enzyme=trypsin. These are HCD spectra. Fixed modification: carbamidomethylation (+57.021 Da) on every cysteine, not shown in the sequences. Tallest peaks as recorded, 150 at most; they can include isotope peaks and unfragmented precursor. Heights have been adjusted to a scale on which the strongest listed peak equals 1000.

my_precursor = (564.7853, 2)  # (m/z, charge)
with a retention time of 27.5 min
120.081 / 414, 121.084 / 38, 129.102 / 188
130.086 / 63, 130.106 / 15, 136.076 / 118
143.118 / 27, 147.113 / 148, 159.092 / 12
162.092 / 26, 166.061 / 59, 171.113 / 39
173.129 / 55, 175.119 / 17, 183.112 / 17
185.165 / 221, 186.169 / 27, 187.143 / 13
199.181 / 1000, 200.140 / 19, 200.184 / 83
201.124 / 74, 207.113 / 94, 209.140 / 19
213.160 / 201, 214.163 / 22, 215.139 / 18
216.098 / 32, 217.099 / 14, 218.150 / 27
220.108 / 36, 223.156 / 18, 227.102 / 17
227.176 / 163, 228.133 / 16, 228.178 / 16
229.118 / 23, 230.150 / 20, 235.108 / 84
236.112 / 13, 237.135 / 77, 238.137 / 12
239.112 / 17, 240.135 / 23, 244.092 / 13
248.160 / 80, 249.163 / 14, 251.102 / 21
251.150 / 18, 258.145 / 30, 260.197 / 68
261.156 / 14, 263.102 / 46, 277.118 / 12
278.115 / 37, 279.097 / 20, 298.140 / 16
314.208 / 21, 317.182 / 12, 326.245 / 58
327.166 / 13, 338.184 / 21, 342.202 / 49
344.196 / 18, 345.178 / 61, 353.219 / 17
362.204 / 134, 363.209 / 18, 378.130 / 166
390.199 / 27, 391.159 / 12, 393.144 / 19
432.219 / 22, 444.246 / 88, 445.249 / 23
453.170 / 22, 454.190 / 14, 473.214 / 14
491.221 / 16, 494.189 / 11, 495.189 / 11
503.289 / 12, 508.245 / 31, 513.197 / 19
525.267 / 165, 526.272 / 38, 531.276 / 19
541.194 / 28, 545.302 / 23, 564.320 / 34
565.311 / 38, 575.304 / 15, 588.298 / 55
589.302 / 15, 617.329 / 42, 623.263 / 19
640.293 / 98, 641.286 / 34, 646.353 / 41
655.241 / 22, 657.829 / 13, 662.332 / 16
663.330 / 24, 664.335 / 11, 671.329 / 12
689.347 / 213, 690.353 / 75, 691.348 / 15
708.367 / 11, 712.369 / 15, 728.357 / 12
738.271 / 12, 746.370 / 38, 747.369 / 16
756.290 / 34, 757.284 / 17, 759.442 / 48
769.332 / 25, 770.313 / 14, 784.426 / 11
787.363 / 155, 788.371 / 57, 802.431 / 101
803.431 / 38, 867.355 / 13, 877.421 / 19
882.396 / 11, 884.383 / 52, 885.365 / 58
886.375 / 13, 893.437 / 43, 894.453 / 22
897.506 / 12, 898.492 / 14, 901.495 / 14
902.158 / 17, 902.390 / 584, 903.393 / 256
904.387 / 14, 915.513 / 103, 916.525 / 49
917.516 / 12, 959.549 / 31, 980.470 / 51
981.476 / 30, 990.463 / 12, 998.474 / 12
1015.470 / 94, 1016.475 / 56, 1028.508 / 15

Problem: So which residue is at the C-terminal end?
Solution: Lysine, K.

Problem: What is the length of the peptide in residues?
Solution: Peptide length = 9 residues.

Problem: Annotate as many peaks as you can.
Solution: 120.081 imm F; 121.084 imm F iso1; 129.102 y1-H2O; 130.086 y1-NH3; 130.106 y1-H2O iso1; 136.076 imm Y; 147.113 y1; 199.181 a2; 200.184 a2 iso1; 201.124 int(ID-CO); 216.098 int(NT); 227.176 b2; 228.178 b2 iso1; 229.118 int(ID); 230.150 y2-H2O; 235.108 int(DF-CO); 236.112 int(DF-CO) iso1; 248.160 y2; 249.163 y2 iso1; 251.102 int(DY-CO); 263.102 int(DF); 278.115 int(YN); 279.097 int(DY); 314.208 a3; 342.202 b3; 344.196 y3-H2O; 345.178 y3-NH3; 362.204 y3; 363.209 y3 iso1; 378.130 int(DFD); 494.189 int(DYNT); 508.245 y8 2+; 525.267 y4; 526.272 y4 iso1; 541.194 int(DFDY); 623.263 y5-NH3; 640.293 y5; 787.363 y6; 788.371 y6 iso1; 884.383 y7-H2O; 885.365 y7-NH3; 886.375 y7-NH3 iso1; 902.390 y7; 903.393 y7 iso1; 1015.470 y8; 1016.475 y8 iso1

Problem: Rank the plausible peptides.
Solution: LIDFDYNTK (secure)
Probably co-isolated: LVLITGSPEAK, charge 2, m/z 564.34; its peaks: 213.160 b2; 218.150 y2; 326.245 b3; 444.246 y4; 531.276 y5; 588.298 y6; 689.347 y7; 802.431 y8; 915.513 y9